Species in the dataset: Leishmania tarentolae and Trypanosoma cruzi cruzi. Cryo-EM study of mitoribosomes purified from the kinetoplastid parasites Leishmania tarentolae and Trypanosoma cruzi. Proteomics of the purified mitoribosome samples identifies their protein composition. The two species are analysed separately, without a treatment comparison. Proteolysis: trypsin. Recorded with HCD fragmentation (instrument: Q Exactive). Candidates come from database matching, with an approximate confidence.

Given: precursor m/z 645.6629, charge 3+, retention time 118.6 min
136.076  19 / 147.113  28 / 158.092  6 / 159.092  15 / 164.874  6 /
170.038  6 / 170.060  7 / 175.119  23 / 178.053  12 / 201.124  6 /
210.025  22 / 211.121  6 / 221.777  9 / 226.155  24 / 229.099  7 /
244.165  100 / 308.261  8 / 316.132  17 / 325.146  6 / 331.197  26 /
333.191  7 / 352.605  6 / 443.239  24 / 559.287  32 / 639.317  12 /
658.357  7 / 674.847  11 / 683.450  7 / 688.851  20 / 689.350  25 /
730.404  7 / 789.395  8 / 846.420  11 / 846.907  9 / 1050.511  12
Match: RRWALSDNFMVPMSPK - 0.90
PTMs: none
Mass error: +0.7 ppm
Explained intensity: 68%
Backbone bonds with an ion: 7 of 15
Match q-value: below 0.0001
Source protein: Uncharacterized protein (LtaPh_1301300, A0A640KC34)
Protein positions: 231-246
Protein's organism: Leishmania tarentolae
Observed mass: 1933.967 Da
Residues whose order the peaks leave open: R1-D7, N8-F9, P12-M13
Peak annotations: [(147.11, "y1"), (159.09, "imm. W"), (201.12, "internal LS"), (226.16, "y2-H2O"), (229.10, "internal PM"), (244.17, "y2"), (316.13, "internal PMS"), (331.20, "y3"), (443.24, "b7(2+)"), (559.29, "y5"), (639.32, "b10(2+)"), (658.36, "y6"), (688.85, "b11(2+)"), (689.35, "b11(2+) isotope"), (789.40, "y7"), (846.42, "b14(2+)"), (1050.51, "y9")]